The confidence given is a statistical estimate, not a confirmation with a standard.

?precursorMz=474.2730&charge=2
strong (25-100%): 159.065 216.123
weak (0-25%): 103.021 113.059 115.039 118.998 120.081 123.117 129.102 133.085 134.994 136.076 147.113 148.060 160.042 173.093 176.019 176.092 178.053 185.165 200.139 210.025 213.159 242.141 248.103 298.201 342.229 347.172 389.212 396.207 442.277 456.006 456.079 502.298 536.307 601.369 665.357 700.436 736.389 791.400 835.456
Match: [Carbamyl]-GFVVINQK (confidence 40%) or other (confidence 60%)
Measured neutral mass: 946.531 Da
Explained peaks: y1 at 147.113 | y3 at 389.212 | y4 at 502.298 | y5 at 601.369 | y6 at 700.436 | b2 at 248.103 | b3 at 347.172 | y1-H2O at 129.102 | imm(F) at 120.081

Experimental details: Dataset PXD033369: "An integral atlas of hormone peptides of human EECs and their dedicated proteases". The sample originates from Homo sapiens. Conditions of this sample: genotype: PCSK1 and PCSK2 double knockout. Digestion protease: trypsin. Instrument | Orbitrap Exploris 480.